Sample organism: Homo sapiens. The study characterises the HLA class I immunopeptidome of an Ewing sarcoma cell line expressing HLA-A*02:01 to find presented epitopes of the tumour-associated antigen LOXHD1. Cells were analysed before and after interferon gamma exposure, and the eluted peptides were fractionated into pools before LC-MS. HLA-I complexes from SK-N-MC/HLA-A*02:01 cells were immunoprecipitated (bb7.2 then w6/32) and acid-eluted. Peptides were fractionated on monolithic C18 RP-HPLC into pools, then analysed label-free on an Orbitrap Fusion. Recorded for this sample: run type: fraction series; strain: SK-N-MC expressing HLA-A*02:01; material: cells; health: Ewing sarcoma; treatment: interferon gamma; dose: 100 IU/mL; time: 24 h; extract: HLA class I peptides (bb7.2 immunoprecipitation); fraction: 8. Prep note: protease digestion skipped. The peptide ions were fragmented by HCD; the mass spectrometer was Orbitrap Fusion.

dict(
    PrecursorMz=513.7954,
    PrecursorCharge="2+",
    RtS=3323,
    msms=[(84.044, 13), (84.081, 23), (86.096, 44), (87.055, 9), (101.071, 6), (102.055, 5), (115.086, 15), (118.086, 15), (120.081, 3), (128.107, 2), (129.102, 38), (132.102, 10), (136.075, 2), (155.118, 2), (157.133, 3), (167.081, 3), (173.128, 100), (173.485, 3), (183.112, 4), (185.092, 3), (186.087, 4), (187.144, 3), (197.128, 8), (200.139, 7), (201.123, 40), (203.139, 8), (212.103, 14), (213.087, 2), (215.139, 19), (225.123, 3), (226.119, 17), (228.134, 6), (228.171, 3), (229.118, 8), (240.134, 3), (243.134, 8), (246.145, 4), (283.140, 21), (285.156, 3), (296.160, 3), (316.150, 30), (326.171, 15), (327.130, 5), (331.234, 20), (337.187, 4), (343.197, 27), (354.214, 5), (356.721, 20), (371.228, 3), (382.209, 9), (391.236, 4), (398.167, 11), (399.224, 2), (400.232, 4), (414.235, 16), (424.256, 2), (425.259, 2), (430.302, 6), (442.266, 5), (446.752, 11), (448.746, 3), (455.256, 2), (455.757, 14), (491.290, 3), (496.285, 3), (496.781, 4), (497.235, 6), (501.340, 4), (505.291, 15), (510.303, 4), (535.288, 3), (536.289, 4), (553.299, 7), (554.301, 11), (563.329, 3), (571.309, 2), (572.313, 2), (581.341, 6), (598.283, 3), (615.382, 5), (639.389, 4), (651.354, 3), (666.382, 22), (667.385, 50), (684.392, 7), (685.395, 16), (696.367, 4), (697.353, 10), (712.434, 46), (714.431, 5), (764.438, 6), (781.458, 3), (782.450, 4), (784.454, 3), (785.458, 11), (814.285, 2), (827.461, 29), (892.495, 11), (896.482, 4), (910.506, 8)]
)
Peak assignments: y1 +V (118.09), y2 +Q (246.15), y3 +P (343.20), y7 (784.45), b2 +EL (243.13), b4 +AK (442.27), b5 +E (571.31), b6 +L (684.39), b8(2+) +PQ (455.26), y2-H2O (228.13), y2-NH3 (229.12), y3-NH3 (326.17), b2-H2O (225.12), b3-H2O (296.16), b4-H2O (424.26), b5-H2O (553.30), b6-H2O (666.38), a1 (102.06), a2 (215.14), internal-KEL (371.23), imm. E-H2O (84.04), imm. K-NH3 (84.08), imm. L/I (86.10), imm. Q (101.07)
Best candidate: ELAKELPQV
Probability correct: 99%
Chemical formula: C46H79N11O15
Error: +0.5 ppm
Share of listed intensity explained: 24%
Backbone bonds with an ion: 6 of 8
Observed mass: 1025.576 Da
Likely also present: SLDPNAVKAL/2 at m/z 514.29, with y1 (132.10), b2 (201.12), y2 (203.14), b3 (316.15), y3 (331.23), y4 (430.30), y5 (501.34), b6 (598.28), y6 (615.38), b7 (697.35), y7 (712.43), y8 (827.46), b9 (896.48)